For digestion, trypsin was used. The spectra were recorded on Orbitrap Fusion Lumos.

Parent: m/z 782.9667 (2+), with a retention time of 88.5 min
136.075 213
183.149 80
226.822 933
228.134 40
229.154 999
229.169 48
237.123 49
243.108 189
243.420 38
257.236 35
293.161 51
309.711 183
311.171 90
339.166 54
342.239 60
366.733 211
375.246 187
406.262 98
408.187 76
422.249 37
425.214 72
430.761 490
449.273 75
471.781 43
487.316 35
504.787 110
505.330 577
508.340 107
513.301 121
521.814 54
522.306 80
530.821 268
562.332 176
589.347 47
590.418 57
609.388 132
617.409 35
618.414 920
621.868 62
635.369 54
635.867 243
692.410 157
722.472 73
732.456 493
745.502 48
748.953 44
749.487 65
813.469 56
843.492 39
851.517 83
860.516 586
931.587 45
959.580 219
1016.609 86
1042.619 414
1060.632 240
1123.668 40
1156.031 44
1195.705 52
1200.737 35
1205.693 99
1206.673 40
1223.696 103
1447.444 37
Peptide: [TMTpro]-TVINQVTYLPI [confident]
PTMs: a TMTpro tag on the N-terminus
Molecular formula: C67[13C]7H122N14[15N]2O20
Intensity explained: 52%
Order not shown by the fragments: P10-I11
Assigned peaks:
- 229.15: y2
- 618.41: b3
- 860.52: b5
- 505.33: b2
- 732.46: b4
- 1042.62: b7-H2O
- 1060.63: b7
- 959.58: b6
- 136.08: imm Y
- 243.11: int. NQ
- 1223.70: b8
- 1205.69: b8-H2O
- 406.26: b1
- 342.24: y3
- 590.42: a3
- 1195.71: a8
- 931.59: a6
- 228.13: int. IN
- 1206.67: b8-NH3
- 843.49: b5-NH3
- 487.32: b2-H2O